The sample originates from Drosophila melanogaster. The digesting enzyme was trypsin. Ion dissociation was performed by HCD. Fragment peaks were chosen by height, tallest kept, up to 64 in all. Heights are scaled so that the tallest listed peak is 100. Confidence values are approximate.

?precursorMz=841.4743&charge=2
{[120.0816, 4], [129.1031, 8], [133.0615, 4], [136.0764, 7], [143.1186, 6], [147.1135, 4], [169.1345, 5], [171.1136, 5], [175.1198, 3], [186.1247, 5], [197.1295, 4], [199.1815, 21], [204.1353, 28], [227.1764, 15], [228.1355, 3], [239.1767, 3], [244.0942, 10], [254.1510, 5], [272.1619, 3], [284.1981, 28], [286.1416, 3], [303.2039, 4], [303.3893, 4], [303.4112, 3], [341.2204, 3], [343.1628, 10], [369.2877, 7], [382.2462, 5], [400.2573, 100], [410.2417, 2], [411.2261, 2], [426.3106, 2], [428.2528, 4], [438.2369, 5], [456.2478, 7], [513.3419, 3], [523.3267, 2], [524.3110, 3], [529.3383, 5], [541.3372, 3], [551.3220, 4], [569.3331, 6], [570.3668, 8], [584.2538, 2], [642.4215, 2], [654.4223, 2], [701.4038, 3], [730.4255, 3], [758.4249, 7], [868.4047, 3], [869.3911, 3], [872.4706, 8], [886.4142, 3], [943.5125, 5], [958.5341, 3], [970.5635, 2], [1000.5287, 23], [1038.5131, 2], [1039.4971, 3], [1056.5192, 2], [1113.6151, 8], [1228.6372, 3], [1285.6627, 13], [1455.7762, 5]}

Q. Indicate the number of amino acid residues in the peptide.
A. Number of residues: 18.

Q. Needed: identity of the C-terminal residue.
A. Lysine, written K.

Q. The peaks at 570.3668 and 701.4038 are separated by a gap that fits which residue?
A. The distance between the peaks is 131.0370, which fits the residue mass of methionine (M), 131.0405.

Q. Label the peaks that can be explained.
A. y1 at 147.11; y2 at 204.14; y3 at 303.20; y4 at 400.26; y5 at 513.34; y6 at 570.37; y7 at 701.40; y8 at 758.42; y9 at 872.47; y10 at 943.51; y11 at 1000.53; y12 at 1113.62; y13 at 1228.64; y14 at 1285.66; y16 at 1455.78; b2 at 227.18; b3 at 284.20; b6 at 569.33; y1-H2O at 129.10; y2-H2O at 186.12; y4-H2O at 382.25; b6-H2O at 551.32; a2 at 199.18; a6 at 541.34; LG-CO internal at 143.12; PV-CO internal at 169.13; LG internal at 171.11; PV internal at 197.13; GLG internal at 228.14; PVG internal at 254.15; LGD internal at 286.14; LGLG internal at 341.22; GLGD internal at 343.16

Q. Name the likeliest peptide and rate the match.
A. ILGLGDLGANGMGIPVGK, probability 99%

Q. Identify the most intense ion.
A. What appears at m/z 400.2573 is y4, namely the last 4 residues (PVGK), charge 1+.

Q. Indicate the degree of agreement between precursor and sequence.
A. Calculation gives m/z 841.4689, hence an error of +6.4 ppm.